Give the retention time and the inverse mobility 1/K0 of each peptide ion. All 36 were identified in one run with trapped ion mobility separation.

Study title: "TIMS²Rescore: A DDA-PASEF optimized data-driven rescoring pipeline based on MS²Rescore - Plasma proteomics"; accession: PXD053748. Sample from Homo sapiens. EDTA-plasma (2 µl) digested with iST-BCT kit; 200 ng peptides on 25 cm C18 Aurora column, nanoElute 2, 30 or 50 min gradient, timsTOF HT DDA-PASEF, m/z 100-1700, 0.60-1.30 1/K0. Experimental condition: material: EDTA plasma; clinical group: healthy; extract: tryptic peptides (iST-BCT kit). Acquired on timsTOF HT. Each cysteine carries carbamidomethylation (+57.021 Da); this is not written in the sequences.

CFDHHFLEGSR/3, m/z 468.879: 25.8 min, 1/K0 0.812
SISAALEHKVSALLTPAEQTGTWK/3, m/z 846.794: 50.7 min, 1/K0 1.029
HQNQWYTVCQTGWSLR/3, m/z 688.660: 47.7 min, 1/K0 0.969
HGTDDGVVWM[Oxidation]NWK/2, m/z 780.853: 43.5 min, 1/K0 1.014
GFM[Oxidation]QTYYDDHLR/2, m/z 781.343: 31.7 min, 1/K0 1.043
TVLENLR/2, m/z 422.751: 39.0 min, 1/K0 0.788
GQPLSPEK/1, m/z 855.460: 10.3 min, 1/K0 1.201
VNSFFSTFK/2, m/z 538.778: 48.5 min, 1/K0 0.880
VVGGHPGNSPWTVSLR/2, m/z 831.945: 43.7 min, 1/K0 1.124
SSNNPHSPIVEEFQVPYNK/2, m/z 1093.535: 46.6 min, 1/K0 1.220
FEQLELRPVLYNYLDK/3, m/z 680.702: 51.2 min, 1/K0 0.887
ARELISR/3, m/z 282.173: 10.1 min, 1/K0 0.661
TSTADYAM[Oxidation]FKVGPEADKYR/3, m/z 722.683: 37.2 min, 1/K0 0.929
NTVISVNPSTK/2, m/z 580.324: 26.6 min, 1/K0 0.883
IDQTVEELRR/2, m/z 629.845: 21.4 min, 1/K0 0.943
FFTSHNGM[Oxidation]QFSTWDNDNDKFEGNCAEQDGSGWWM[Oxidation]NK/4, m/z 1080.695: 48.1 min, 1/K0 0.936
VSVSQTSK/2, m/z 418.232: 6.3 min, 1/K0 0.763
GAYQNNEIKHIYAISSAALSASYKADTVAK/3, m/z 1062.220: 49.2 min, 1/K0 1.257
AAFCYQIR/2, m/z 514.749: 36.7 min, 1/K0 0.854
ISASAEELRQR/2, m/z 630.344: 17.3 min, 1/K0 0.970
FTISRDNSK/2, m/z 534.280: 12.2 min, 1/K0 0.878
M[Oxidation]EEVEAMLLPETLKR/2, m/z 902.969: 49.0 min, 1/K0 1.173
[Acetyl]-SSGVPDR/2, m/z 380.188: 6.6 min, 1/K0 0.741
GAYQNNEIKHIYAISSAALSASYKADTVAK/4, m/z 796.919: 49.2 min, 1/K0 1.094
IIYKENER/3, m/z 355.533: 8.7 min, 1/K0 0.714
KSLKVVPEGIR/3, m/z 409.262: 22.7 min, 1/K0 0.792
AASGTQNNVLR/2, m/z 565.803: 12.2 min, 1/K0 0.881
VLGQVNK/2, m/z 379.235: 10.5 min, 1/K0 0.755
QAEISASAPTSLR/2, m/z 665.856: 32.1 min, 1/K0 0.943
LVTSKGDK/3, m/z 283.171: 2.0 min, 1/K0 0.671
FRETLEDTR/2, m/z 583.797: 17.3 min, 1/K0 0.901
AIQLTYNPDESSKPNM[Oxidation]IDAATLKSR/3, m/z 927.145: 43.8 min, 1/K0 1.062
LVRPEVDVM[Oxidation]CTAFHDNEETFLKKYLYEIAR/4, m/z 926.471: 50.9 min, 1/K0 1.100
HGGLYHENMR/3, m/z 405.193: 8.6 min, 1/K0 0.795
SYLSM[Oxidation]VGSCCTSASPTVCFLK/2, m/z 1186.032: 49.5 min, 1/K0 1.258
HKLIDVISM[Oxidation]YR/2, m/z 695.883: 43.7 min, 1/K0 1.000